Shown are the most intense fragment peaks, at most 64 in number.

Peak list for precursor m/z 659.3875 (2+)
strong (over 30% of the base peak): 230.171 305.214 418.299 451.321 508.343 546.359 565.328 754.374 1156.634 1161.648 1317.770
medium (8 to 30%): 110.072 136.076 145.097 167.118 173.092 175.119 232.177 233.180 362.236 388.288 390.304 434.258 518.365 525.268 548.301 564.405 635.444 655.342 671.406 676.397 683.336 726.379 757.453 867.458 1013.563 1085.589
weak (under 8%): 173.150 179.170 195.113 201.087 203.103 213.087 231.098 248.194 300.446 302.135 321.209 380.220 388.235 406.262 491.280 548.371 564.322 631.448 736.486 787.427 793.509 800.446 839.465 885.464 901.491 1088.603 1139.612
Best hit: (tmtpro)-GM(diox)GTALK(tmtpro) (0.90)
Elemental formula: C44[13C]14H102N10[15N]4O17S
Error: -1.1 ppm
Cleavages seen: 6 of 6
Source protein: Prohibitin-2 (PHB2, Q99623)
Protein's organism: Homo sapiens
Order not fixed by the main ion series: none
Annotation: 451.321 = y1, 564.405 = y2, 635.444 = y3, 736.486 = y4, 793.509 = y5, 362.236 = b1, 525.268 = b2, 683.336 = b4, 754.374 = b5, 867.458 = b6, 655.342 = a4, 726.379 = a5, 839.465 = a6, 1317.770 = precursor, 305.214 = intact tag

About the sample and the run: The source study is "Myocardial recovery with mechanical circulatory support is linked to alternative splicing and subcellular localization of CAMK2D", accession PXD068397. The sample was prepared from Homo sapiens. The peptides result from digestion with trypsin. Measured on Q Exactive HF-X. Fragment m/z values are singly charged equivalents where a charge could be assigned, and as recorded otherwise.